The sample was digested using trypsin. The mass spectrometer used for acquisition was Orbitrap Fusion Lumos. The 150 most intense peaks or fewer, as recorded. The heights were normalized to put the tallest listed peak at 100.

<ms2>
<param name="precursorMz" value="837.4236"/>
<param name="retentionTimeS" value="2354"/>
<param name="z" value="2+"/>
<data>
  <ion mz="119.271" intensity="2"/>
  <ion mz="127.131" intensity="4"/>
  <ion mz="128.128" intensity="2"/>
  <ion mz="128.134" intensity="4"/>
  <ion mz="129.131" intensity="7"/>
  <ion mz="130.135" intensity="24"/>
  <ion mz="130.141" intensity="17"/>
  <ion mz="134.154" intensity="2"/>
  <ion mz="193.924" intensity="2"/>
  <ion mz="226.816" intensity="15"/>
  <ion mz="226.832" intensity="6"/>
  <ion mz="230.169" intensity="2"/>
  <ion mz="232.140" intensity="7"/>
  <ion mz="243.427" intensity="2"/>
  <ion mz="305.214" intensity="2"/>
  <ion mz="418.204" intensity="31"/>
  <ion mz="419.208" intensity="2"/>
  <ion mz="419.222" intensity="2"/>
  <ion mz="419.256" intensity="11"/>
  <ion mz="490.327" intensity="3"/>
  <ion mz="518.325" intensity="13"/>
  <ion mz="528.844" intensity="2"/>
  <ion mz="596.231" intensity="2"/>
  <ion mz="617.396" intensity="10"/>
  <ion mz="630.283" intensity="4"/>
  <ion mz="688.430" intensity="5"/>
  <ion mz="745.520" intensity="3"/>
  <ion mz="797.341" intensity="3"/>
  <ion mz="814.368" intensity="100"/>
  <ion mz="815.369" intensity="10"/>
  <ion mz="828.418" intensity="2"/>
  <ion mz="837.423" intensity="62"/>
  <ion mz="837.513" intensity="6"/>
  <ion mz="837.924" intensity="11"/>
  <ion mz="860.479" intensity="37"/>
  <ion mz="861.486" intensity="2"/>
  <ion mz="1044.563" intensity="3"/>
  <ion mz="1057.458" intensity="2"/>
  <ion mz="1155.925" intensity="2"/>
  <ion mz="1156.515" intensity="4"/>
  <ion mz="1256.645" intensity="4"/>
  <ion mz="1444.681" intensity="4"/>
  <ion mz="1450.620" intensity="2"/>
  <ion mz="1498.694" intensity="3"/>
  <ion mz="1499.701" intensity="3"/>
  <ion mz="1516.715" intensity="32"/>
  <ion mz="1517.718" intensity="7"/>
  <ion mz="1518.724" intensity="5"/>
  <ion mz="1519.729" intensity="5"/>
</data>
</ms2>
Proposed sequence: (tmtpro)-NVVAGDPSPDGQ(deam)GR (prob. 98%)
PTMs: a TMTpro tag on the N-terminus and deamidation on Q12
Calculated monoisotopic mass: 1672.8341 Da
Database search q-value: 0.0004
Order taken from the database: G5-D6, P7-S8, P9-D10, G11-Q12, G13-R14
Peak annotations: 232.140 -> y2, 418.204 -> y4, 630.283 -> y6, 814.368 -> y8, 1057.458 -> y11, 1156.515 -> y12, 419.256 -> b1, 518.325 -> b2, 617.396 -> b3, 688.430 -> b4, 860.479 -> b6, 1044.563 -> b8, 1256.645 -> b10, 797.341 -> y8-NH3, 490.327 -> a2, 828.418 -> p-H2O²⁺, 837.423 -> p²⁺, 305.214 -> cleaved tag, 127.131 -> reporter ion, 128.128 -> reporter ion, 128.134 -> reporter ion, 129.131 -> reporter ion, 130.135 -> reporter ion, 130.141 -> reporter ion, 134.154 -> reporter ion, 419.208 -> y4 13C, 815.369 -> y8 13C, 837.924 -> p²⁺ 13C, 861.486 -> b6 13C